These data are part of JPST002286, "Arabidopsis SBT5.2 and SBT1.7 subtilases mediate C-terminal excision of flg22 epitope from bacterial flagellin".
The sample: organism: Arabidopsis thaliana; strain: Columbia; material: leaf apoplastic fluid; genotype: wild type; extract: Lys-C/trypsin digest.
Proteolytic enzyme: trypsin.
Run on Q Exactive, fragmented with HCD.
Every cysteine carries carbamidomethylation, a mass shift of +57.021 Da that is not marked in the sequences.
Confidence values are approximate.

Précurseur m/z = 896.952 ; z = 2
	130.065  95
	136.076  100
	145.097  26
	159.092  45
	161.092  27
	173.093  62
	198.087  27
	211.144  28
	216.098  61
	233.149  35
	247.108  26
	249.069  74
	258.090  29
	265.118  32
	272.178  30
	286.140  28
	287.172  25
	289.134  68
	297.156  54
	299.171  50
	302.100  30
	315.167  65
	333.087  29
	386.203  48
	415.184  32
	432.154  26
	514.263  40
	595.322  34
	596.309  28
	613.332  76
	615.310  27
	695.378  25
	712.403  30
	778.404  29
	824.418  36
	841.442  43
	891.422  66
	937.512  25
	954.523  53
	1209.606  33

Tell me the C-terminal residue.
Alanine, symbol A.

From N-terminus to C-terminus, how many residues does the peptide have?
Its length is 17 residues.

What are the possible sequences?
NTVAQVVEILGDEYTAA
Estimated probability: 99%

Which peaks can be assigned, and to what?
136.076 imm Y; 145.097 int TA-CO; 161.092 y2; 173.093 int TA; 198.087 b2-H2O; 216.098 b2; 247.108 int YT-H2O; 265.118 int YT; 286.140 int LGD; 287.172 a3; 297.156 b3-H2O; 299.171 int VAQ; 302.100 int GDE; 315.167 b3; 386.203 b4; 415.184 int LGDE; 514.263 b5; 595.322 b6-H2O; 596.309 b6-NH3; 613.332 b6; 695.378 b7-NH3; 712.403 b7; 824.418 b8-NH3; 841.442 b8; 954.523 b9

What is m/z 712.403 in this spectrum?
The ion b7 gives the peak at m/z 712.403; it corresponds to the first 7 residues (NTVAQVV), charge 1+.